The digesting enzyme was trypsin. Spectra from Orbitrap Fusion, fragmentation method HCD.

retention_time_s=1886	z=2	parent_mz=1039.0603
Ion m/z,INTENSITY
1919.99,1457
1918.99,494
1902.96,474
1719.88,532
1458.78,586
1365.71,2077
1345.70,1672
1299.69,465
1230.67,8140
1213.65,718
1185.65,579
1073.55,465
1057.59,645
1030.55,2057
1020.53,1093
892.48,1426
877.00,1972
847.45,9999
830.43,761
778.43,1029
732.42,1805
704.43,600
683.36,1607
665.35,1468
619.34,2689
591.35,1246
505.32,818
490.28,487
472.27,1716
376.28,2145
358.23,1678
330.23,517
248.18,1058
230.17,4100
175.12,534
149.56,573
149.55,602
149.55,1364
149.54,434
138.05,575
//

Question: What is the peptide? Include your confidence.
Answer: [+229.1629]-QNFIDPLQNLC[+57.0215]EK[+229.1629]
Assignment confidence: 99%
Other candidates: nothing close

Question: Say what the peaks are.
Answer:
230.17: intact tag
330.23: a1
358.23: b1
376.28: y1
472.27: b2
505.32: y2
591.35: a3
619.34: b3
665.35: y3
704.43: a4
732.42: b4
778.43: y4
830.43: b5-17
847.45: b5
892.48: y5
1020.53: y6
1030.55: parent-17^2
1057.59: b7
1185.65: b8
1213.65: y8-17
1230.67: y8
1299.69: b9
1345.70: y9
1458.78: y10
1719.88: y12

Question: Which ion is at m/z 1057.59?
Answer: m/z 1057.59: b7, the first 7 residues (QNFIDPL), charge 1+.

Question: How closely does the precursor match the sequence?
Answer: The expected m/z is 1039.0613, making the error -0.9 ppm.

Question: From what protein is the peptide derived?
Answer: Endophilin-A2 (SH3GL1, Q99961), residues 137 to 149.